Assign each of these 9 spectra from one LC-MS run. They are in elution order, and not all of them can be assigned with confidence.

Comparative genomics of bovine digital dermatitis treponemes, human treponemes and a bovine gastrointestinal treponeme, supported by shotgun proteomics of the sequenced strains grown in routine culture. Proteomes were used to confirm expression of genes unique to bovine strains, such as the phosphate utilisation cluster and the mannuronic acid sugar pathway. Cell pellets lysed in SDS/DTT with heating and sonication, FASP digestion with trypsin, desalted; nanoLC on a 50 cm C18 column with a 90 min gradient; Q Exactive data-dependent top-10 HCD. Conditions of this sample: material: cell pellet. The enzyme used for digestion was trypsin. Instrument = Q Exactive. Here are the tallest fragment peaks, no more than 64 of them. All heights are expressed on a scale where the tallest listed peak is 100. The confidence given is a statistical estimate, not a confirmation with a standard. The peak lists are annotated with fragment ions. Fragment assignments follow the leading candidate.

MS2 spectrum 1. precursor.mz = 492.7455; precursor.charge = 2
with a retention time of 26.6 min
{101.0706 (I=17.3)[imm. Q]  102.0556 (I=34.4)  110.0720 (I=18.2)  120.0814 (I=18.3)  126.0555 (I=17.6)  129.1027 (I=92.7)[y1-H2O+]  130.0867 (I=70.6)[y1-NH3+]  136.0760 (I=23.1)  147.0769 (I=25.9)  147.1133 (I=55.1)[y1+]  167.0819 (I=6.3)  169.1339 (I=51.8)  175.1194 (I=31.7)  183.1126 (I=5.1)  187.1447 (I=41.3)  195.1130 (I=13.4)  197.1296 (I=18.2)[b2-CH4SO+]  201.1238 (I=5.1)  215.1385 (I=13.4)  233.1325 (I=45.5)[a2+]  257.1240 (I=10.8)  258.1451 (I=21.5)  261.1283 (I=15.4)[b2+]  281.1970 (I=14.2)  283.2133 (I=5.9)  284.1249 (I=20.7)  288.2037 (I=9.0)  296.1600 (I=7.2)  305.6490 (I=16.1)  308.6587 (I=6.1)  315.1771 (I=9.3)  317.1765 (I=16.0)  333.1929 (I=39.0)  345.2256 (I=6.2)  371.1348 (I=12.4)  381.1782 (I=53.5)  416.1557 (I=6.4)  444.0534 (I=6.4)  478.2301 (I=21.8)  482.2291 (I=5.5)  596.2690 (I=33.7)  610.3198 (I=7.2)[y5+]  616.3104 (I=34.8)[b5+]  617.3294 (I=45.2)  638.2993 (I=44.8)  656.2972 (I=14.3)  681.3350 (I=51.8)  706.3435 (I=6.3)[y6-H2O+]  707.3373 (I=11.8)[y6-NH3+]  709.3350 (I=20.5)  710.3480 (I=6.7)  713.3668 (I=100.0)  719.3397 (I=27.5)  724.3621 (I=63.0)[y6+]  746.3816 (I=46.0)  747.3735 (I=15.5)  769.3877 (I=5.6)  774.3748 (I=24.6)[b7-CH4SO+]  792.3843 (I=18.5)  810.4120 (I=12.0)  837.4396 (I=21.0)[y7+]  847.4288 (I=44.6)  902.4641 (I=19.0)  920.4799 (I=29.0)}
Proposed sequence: M[Oxidation]LNLQAEK + a sodium ion in place of a proton (+21.982 Da) (site open) (fairly high, 90%); or SSPPPADWK (very low, 5%)

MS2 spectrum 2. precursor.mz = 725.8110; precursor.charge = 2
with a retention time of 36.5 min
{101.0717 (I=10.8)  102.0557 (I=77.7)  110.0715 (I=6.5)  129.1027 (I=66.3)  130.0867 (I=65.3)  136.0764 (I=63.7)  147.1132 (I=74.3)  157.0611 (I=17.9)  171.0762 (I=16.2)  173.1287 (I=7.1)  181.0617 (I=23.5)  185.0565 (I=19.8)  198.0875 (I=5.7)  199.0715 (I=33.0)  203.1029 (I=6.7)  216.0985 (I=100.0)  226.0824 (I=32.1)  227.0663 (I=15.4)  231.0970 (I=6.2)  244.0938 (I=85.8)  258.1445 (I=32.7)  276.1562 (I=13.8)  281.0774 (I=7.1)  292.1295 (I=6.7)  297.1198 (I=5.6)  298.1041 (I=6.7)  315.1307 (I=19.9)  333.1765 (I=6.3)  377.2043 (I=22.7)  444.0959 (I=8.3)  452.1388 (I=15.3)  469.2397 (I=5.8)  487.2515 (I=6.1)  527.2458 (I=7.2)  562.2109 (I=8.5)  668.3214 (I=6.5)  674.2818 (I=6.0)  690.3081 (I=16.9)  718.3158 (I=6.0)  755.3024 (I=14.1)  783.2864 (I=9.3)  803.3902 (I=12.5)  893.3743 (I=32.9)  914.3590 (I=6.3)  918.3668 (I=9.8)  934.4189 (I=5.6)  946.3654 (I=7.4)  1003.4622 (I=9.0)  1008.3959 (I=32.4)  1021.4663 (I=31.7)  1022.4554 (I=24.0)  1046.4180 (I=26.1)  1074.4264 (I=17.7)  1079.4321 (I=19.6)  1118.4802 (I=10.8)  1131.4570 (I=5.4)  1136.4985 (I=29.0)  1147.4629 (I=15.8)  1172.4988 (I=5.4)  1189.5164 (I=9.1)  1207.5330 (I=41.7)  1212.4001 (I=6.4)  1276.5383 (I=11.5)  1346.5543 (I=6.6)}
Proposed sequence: no peptide assigned

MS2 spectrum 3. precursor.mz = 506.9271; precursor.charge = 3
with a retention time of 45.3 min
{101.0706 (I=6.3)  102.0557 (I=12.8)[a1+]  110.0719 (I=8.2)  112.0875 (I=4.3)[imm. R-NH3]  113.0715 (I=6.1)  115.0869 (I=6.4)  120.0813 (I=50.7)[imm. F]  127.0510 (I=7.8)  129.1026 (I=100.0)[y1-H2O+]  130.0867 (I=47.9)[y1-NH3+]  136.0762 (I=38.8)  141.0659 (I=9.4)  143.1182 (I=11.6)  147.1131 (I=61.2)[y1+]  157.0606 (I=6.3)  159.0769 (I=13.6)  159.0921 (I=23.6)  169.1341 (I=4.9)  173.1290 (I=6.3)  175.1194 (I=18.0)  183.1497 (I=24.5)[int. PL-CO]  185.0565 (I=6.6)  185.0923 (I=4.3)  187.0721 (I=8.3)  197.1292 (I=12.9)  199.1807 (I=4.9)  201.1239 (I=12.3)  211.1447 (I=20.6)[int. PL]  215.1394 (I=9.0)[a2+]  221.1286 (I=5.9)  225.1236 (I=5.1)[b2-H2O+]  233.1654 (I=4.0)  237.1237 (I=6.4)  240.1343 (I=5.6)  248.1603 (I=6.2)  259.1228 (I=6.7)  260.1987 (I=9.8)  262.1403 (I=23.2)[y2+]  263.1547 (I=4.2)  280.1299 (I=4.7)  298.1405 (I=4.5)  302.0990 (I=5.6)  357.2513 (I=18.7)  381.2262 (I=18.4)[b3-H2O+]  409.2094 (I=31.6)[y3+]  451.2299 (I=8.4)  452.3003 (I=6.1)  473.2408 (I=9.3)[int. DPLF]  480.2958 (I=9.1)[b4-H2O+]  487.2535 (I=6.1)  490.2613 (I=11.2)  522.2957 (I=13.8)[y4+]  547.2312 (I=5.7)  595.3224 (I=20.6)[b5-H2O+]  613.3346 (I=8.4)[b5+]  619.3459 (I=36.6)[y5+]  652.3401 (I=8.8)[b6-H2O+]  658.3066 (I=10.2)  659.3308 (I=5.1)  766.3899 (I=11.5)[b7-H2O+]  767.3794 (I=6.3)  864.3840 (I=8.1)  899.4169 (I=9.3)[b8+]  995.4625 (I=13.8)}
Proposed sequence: ELRVDGNDPLFDK with an M+1 precursor (high, 99%)
Chemical formula: C66H104N18O23
Bonds covered: 6 of 12
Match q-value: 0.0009

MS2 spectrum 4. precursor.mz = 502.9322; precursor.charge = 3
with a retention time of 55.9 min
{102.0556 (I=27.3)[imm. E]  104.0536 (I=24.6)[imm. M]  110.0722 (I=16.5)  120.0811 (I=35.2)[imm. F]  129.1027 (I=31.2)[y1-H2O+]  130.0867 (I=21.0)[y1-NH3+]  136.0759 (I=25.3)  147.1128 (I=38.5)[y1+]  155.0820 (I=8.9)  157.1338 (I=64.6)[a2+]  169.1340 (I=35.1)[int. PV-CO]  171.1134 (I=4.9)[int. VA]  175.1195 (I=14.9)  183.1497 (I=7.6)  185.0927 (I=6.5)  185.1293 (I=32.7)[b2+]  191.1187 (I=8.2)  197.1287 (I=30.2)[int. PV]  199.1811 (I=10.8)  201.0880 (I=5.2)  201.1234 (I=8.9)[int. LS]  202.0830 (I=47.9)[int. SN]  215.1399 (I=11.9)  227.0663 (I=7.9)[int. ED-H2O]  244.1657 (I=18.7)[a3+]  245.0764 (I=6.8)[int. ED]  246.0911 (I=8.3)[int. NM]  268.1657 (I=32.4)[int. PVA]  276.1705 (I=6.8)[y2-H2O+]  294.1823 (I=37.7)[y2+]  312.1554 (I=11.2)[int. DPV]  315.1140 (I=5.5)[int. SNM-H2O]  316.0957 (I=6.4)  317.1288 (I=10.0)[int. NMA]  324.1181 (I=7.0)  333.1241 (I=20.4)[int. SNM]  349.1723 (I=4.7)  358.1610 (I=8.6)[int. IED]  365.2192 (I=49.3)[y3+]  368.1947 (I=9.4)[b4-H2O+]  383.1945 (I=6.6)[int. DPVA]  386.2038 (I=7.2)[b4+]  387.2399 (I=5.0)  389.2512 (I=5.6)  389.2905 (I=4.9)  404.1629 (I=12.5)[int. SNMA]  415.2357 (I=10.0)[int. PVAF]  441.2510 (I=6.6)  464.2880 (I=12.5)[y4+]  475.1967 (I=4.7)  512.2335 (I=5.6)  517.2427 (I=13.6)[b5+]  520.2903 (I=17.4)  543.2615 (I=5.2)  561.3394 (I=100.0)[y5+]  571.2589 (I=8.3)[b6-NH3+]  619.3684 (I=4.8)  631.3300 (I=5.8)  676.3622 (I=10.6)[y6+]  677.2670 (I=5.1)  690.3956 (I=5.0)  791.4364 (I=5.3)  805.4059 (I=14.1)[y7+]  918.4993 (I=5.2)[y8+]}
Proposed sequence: ALSNMAIEDPVAFK with an M+1 precursor (high, 99%)
Chemical formula: C67H108N16O21S
Bonds covered: 11 of 13
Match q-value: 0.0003

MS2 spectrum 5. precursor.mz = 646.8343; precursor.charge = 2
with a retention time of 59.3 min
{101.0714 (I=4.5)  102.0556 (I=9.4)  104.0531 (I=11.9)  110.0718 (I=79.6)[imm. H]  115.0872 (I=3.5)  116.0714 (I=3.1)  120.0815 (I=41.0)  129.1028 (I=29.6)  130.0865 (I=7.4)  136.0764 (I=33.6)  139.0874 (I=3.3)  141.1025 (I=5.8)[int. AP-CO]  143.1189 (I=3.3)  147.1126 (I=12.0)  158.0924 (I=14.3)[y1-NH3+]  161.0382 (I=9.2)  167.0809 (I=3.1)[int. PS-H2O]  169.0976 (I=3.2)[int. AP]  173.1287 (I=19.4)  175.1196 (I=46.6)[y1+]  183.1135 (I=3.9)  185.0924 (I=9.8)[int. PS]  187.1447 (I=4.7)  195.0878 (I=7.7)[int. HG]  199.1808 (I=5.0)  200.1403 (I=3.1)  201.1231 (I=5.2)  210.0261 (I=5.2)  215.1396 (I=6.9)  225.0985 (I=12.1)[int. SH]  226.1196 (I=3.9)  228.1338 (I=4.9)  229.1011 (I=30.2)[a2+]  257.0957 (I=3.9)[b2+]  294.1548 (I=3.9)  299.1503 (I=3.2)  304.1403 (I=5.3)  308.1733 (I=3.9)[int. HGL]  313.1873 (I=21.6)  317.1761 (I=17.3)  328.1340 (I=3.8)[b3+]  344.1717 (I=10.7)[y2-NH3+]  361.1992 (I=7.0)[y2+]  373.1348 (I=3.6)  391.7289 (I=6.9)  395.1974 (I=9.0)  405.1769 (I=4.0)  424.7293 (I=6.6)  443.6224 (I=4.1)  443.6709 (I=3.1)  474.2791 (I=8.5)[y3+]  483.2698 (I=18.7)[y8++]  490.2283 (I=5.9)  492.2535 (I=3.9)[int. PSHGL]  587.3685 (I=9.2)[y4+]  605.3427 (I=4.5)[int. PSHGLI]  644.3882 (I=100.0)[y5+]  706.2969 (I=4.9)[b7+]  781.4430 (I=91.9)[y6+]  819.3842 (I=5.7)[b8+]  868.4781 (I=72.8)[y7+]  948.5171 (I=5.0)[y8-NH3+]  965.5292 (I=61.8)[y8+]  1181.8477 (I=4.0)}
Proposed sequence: C[Pyro-carbamidomethyl]IAPSHGLIWR (medium, 75%); or something else (very low, 25%)

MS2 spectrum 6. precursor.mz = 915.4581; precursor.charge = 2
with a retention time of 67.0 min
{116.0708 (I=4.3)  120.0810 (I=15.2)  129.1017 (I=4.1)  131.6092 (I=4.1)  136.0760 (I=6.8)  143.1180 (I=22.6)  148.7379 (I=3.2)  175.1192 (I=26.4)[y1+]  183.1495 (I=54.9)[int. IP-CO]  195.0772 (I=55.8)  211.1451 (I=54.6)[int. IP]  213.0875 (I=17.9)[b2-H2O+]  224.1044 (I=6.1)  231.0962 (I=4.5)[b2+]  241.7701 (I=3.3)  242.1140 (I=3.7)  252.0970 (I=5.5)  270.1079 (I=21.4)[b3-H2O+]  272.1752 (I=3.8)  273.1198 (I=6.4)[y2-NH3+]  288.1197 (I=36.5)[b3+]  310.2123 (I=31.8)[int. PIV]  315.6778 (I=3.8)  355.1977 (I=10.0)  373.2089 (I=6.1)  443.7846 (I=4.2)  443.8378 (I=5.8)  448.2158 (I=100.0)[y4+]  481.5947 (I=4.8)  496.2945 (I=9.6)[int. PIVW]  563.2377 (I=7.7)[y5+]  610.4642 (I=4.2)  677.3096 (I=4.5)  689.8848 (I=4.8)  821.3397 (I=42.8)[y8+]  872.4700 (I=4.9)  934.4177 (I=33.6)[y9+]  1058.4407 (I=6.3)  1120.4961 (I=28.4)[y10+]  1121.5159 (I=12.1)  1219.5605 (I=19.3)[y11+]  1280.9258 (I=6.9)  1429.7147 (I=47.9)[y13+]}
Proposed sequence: ETGIPIVWIGSNN[Deamidated]GTDR (high, 99%)
Chemical formula: C79H124N22O28
Precursor mass error: +3.3 ppm
Bonds covered: 10 of 16
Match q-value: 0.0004

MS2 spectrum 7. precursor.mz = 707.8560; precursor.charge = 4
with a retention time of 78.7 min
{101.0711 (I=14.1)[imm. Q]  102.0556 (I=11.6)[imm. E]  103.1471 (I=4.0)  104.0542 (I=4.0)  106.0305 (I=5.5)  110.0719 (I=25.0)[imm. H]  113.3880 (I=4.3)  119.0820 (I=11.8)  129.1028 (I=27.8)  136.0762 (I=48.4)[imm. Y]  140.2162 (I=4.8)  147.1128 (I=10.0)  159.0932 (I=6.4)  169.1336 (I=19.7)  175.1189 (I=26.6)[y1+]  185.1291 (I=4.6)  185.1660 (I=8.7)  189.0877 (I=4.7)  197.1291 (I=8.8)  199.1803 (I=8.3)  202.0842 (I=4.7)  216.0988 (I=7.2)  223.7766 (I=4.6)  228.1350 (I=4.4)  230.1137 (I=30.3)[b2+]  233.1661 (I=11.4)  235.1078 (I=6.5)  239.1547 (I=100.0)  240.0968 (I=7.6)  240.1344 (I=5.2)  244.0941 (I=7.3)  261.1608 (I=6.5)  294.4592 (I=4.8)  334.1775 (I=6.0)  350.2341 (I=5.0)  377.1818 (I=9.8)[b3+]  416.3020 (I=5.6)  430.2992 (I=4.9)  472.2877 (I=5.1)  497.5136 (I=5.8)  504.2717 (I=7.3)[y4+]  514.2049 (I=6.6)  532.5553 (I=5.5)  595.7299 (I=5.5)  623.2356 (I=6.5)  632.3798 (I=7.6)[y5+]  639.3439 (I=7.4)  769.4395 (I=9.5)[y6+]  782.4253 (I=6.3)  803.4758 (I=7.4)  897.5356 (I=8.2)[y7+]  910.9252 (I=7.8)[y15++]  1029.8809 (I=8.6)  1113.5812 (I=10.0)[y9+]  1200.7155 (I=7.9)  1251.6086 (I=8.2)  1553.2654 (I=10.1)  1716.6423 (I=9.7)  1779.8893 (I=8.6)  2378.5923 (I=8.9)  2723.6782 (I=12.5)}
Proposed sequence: TQFIEQFINESDVYSEKHKESIR with an M+1 precursor (fairly high, 90%)
Chemical formula: C125H191N33O42
Bonds covered: 9 of 22
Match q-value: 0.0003

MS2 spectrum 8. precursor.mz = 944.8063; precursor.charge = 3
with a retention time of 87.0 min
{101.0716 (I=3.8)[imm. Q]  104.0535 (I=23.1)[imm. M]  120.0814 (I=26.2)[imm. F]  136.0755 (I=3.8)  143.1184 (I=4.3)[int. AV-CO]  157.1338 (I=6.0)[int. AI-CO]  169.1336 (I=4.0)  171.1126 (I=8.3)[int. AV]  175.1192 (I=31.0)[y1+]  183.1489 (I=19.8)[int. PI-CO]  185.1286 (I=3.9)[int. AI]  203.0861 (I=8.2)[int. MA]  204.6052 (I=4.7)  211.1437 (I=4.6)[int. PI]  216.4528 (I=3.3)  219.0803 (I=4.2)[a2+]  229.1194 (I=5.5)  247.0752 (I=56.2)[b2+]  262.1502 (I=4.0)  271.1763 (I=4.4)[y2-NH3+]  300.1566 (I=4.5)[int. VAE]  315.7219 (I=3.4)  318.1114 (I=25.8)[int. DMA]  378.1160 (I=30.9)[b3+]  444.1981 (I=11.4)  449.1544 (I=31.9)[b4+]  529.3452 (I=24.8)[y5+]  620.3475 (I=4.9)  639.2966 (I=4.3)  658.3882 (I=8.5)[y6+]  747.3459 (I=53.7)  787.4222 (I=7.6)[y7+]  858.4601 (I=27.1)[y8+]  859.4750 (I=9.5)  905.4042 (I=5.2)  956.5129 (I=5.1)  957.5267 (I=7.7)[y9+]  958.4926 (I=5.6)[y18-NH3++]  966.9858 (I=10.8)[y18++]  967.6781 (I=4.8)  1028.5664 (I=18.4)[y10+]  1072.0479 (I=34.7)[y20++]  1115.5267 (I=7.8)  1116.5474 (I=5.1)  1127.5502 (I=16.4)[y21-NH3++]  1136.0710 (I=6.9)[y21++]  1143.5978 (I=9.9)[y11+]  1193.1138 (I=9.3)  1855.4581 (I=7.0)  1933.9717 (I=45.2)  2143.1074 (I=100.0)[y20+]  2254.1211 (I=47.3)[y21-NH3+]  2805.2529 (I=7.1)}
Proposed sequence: MDMAIQPIPPTPLFDDAVAEEAGILR with a sodium ion in place of a proton (+21.982 Da); the site is not settled (fairly high, 90%)

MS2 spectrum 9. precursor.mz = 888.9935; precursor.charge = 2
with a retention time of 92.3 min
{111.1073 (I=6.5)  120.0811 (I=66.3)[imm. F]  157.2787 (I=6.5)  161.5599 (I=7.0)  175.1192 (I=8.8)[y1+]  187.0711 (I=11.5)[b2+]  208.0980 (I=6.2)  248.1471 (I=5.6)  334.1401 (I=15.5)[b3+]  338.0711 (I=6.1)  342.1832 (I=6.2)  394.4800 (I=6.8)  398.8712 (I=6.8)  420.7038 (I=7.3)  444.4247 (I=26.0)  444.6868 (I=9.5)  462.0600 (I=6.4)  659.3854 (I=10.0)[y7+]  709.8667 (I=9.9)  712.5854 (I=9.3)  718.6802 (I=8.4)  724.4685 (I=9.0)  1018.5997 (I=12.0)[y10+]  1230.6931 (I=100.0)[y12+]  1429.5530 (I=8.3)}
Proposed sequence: EGFVLPDFLVAALGTAR with an M+1 precursor (fairly high, 90%)
Chemical formula: C83H130N20O23
Bonds covered: 6 of 16
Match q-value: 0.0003